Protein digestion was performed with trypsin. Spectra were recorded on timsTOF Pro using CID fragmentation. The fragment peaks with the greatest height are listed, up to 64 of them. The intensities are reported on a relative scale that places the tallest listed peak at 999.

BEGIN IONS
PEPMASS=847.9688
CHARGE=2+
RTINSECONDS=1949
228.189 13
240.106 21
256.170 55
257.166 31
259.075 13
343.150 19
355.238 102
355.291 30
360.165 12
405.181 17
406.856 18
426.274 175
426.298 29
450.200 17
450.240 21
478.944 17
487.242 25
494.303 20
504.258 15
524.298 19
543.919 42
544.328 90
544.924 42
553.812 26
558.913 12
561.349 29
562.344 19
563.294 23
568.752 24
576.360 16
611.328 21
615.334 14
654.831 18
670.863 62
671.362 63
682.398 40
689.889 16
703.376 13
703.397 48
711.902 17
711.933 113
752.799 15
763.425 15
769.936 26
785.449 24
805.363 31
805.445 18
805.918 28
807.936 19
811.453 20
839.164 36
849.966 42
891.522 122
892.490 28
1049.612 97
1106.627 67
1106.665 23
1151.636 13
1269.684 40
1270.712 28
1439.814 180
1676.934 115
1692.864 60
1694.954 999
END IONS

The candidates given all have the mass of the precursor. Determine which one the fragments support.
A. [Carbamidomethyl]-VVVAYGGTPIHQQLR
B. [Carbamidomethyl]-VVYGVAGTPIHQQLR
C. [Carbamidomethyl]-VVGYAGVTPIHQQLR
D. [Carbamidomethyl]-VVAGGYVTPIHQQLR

Answer: A

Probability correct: 0.85
Assignments:
256.170: b2+
355.238: b3+
426.274: b4+
544.328: y4+
553.812: y10++
670.863: y12++
671.362: y12++ 13C
703.376: b7+
769.936: y14++
891.522: y7+
1049.612: y9+
1106.627: y10+
1151.636: b11+
1269.684: y11+
1439.814: y13+
1694.954: precursor+